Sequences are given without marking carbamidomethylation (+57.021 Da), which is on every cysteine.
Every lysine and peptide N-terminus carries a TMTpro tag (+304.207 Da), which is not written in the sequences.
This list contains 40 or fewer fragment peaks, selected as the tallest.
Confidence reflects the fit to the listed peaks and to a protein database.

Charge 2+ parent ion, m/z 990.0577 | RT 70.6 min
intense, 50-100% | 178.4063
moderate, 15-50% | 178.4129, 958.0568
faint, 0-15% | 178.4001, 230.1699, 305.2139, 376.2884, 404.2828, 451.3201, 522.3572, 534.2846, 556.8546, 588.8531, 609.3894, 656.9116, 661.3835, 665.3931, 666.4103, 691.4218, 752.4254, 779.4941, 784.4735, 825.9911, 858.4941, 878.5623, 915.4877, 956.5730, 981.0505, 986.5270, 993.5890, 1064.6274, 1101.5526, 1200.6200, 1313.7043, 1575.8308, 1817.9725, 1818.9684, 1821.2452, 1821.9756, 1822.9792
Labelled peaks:
m/z 451.3201: y1 +K
m/z 522.3572: y2 +A
m/z 609.3894: y3 +S
m/z 666.4103: y4 +G
m/z 779.4941: y5 +L
m/z 878.5623: y6 +V
m/z 993.5890: y7 +D
m/z 1064.6274: y8 +A
m/z 1575.8308: y13
m/z 404.2828: b1 +V
m/z 665.3931: b4 +GGF
m/z 752.4254: b5 +S
m/z 915.4877: b6 +Y
m/z 986.5270: b7 +A
m/z 1101.5526: b8 +D
m/z 1200.6200: b9 +V
m/z 1313.7043: b10 +L
m/z 376.2884: a1
m/z 981.0505: parent-H2O++
m/z 305.2139: whole tag
Rank 1: VGGFSYADVLGSAK (99%)
Mods: only the fixed ones
Error: -0.6 ppm
Intensity explained: 38%
From protein: Phosphoribosylformylglycinamidine synthase (PFAS, O15067)
Protein positions: 1114-1127
Measured neutral mass: 1978.101 Da

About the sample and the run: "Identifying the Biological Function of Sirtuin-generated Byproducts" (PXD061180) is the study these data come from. Sample from Homo sapiens. Sample conditions: strain: HCT116; material: cell lysate; extract: soluble fraction after 48-58 °C heat gradient; multiplexed treatments: water control, O-acetyl-ADP-ribose, ADP-ribose, nicotinamide, NAD, AMP (1 mM each). Protease used: trypsin. Note that the data were acquired on Orbitrap Fusion Lumos with HCD fragmentation.